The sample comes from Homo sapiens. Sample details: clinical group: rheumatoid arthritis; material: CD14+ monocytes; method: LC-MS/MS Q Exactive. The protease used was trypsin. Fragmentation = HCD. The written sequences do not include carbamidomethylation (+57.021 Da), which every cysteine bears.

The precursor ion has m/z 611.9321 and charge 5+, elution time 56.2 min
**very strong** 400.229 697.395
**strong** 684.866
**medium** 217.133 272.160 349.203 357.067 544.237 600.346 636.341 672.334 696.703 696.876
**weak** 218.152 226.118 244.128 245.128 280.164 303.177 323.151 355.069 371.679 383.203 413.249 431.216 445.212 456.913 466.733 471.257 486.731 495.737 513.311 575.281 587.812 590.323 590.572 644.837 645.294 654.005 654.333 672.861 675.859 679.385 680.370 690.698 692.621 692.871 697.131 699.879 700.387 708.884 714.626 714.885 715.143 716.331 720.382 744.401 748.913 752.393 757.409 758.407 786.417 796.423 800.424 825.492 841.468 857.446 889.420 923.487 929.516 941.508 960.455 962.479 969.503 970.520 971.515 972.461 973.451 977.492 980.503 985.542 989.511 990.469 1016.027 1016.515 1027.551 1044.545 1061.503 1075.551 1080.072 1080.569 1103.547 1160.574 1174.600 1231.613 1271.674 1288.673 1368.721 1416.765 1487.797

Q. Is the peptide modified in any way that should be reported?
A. No.

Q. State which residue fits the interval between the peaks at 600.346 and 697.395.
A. A difference of 97.049 is observed; it matches proline (P), residue mass 97.053.

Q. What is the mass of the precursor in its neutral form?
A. 3054.624 Da, i.e. (m/z − 1.00728) × 5.

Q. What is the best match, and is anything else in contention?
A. SLAPFDREPFTLGKKPPFSDKPSIPAGR
Match confidence: 0.99

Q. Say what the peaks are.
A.
internal PF-CO 217.133
internal PAG 226.118
internal DK 244.128
internal PF 245.128
b3 272.160
y3 303.177
y7(2+) 349.203
y4-NH3 383.203
y4 400.229
y8(2+) 413.249
y13(3+) 456.913
y5 513.311
internal PPFSD 544.237
internal PFSDK 575.281
y11(2+) 587.812
y6 600.346
y12(2+) 636.341
internal PFDRE 645.294
internal PPFSDK 672.334
y13-H2O(2+) 675.859
y7-H2O 679.385
y7-NH3 680.370
y13(2+) 684.866
y7 697.395
y14(2+) 748.913
y8 825.492
y16(2+) 841.468
y9-NH3 923.487
b17(2+) 941.508
y10 1027.551
b10 1160.574
y12 1271.674
y13 1368.721

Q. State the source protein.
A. Lymphocyte cytosolic protein 2 (LCP2, Q13094), residues 246 to 273.

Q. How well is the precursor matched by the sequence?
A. We calculate m/z 611.9331, so the error is -1.6 ppm.

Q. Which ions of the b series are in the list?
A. b3, b10 and b17.

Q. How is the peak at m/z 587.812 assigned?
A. The peak at m/z 587.812 is assigned to y11(2+), which represents the last 11 residues (FSDKPSIPAGR), charge 2+.